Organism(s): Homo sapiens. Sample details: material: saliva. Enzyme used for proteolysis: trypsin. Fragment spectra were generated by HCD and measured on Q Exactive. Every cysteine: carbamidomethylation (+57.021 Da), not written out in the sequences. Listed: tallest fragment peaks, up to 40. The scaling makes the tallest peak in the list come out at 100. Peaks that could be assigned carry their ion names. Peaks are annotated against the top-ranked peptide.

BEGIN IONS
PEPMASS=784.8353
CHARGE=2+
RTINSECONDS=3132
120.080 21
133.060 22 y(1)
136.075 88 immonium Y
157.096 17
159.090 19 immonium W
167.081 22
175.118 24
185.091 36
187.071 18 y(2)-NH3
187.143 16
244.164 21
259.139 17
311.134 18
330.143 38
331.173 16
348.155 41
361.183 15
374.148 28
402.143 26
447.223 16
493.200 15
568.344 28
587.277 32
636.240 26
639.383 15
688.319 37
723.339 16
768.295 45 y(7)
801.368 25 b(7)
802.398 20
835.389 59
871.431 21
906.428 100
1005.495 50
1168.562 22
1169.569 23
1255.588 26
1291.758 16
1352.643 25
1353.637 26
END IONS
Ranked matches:
1. WMAGNQLPSGCYAN (0.60)
Precursor neutral mass: 1567.656 Da